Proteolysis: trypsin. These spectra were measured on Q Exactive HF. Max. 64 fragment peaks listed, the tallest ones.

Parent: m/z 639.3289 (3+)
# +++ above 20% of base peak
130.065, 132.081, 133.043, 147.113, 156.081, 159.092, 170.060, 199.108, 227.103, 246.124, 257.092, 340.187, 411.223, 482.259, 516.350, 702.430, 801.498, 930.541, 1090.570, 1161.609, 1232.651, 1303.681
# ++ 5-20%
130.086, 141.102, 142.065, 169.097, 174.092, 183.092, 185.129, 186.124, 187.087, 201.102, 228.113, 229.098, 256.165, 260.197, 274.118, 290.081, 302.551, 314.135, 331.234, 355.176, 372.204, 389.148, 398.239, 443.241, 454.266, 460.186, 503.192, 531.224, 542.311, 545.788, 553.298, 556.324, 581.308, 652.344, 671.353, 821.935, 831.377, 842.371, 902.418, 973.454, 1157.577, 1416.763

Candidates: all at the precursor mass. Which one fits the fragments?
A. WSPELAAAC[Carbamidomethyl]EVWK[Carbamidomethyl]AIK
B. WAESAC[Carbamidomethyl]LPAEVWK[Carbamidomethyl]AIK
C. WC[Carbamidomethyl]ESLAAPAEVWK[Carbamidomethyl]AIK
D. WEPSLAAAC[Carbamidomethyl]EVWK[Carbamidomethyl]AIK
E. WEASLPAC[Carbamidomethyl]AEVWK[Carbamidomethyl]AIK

Selected: A, WSPELAAAC[Carbamidomethyl]EVWK[Carbamidomethyl]AIK. How many b and y ions match? 17 for A, 7 for B, 7 for C, 15 for D and 10 for E.

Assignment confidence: fairly high
Fragment ions: 130.086: y1-NH3+, 133.043: immonium C(cam), 147.113: y1+, 159.092: immonium W, 246.124: a2+, 256.165: LAA internal, 260.197: y2+, 274.118: b2+, 314.135: SPE internal, 331.234: y3+, 340.187: PEL internal, 389.148: C[Carbamidomethyl]EV internal, 411.223: PELA internal, 443.241: WK[Carbamidomethyl]A internal, 460.186: AC[Carbamidomethyl]EV internal, 482.259: PELAA internal, 516.350: y4+, 542.311: VWK[Carbamidomethyl]A internal, 545.788: y8++, 553.298: PELAAA internal, 556.324: WK[Carbamidomethyl]AI internal, 581.308: y9++, 652.344: y11++, 702.430: y5+, 801.498: y6+, 821.935: y14++, 930.541: y7+, 1090.570: y8+, 1161.609: y9+, 1232.651: y10+, 1303.681: y11+, 1416.763: y12+